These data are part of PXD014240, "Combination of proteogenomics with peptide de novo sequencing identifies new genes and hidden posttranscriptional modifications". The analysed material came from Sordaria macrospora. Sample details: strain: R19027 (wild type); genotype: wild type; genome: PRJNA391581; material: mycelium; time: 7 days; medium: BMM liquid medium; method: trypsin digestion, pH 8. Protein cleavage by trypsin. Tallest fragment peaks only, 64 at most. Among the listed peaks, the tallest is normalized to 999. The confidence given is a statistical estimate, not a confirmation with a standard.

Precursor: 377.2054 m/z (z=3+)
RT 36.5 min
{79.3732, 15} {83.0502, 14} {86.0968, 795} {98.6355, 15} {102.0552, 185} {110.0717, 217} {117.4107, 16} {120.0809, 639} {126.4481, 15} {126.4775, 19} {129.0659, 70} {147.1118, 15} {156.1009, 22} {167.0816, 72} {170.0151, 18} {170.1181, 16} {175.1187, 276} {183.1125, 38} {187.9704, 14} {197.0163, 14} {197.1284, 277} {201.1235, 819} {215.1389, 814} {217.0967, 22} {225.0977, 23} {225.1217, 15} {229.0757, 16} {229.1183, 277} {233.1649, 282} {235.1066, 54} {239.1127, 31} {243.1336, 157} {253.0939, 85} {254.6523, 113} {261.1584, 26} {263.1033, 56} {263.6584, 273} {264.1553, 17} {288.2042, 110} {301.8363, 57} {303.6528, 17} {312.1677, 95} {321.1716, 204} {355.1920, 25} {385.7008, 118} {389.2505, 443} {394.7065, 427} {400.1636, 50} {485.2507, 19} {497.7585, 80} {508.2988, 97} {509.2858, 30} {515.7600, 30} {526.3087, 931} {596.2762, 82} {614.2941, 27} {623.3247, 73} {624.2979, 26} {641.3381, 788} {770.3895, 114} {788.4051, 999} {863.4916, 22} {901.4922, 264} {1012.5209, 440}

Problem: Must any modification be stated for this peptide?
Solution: Modifications to report: none.

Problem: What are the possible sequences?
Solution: {"VEIFDHTIR": "high, 99%"}

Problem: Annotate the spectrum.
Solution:
ion	m/z
imm L/I	86.10
imm E	102.06
imm H	110.07
imm F	120.08
y1	175.12
int. TI-H2O	197.13
a2	201.12
int. TI	215.14
int. DH-CO	225.10
int. EI-H2O	225.12
b2	229.12
int. IF-CO	233.16
int. FD-CO	235.11
int. HT	239.11
int. EI	243.13
int. DH	253.09
y4-H2O(2+)	254.65
int. IF	261.16
int. FD	263.10
y4(2+)	263.66
y2	288.20
y5-H2O(2+)	312.17
y5(2+)	321.17
y6-H2O(2+)	385.70
y3	389.25
y6(2+)	394.71
int. FDH	400.16
y4-H2O	508.30
y4-NH3	509.29
y4	526.31
y5-H2O	623.32
y5	641.34
y6-H2O	770.39
y6	788.41
y7	901.49
y8-H2O	1012.52

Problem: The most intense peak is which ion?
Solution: m/z 788.4051, ion y6, the last 6 residues (FDHTIR), charge 1+.

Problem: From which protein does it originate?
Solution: GA4 desaturase (SMACR_01528, A0A8S8ZZE0), residues 161 to 169.

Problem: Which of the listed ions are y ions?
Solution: y1, y2, y3, y4, y5, y6 and y7.